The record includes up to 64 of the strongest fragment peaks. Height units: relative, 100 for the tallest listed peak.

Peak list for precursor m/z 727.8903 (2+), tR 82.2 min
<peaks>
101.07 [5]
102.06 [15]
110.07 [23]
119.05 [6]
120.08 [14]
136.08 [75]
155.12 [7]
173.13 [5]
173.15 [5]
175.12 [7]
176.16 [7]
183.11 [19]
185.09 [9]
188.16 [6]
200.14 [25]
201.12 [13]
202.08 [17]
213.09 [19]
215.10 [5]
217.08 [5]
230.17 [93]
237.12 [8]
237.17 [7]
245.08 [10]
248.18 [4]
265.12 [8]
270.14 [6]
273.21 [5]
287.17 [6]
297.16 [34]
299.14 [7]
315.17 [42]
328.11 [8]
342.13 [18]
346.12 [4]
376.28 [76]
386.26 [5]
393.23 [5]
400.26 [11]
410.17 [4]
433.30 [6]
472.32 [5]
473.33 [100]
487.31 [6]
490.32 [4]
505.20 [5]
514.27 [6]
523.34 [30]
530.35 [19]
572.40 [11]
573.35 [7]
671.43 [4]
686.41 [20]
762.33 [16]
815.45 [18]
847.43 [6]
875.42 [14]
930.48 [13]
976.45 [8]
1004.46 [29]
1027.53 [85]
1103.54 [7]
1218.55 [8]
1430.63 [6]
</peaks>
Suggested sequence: ISNIPDEYFK(tmt)
Chance of being right: 99%
Precursor error: +0.3 ppm
Matched intensity: 60%
Bonds covered: 8 of 9
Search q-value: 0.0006
Protein match: Lumican (LUM, A0A8C0SV20)
Observed mass: 1453.766 Da
Peak labels: 230.17 -> tag ion | 1027.53 -> y6 | 376.28 -> y1 | 136.08 -> immonium Y | 315.17 -> b3 | 297.16 -> b3-H2O | 523.34 -> y2 | 686.41 -> y3 | 183.11 -> b2-H2O | 213.09 -> internal-PD | 815.45 -> y4 | 342.13 -> internal-PDE | 202.08 -> internal-SN | 102.06 -> immonium E | 120.08 -> immonium F | 930.48 -> y5 | 201.12 -> b2 | 245.08 -> internal-DE | 185.09 -> internal-PD-CO | 514.27 -> y6²⁺ | 287.17 -> a3 | 173.13 -> a2 | 217.08 -> internal-DE-CO | 505.20 -> internal-PDEY

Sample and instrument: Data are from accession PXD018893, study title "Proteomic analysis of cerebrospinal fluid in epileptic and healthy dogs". The sample is from Canis lupus familiaris. The protease used was trypsin. Acquired on Q Exactive Plus.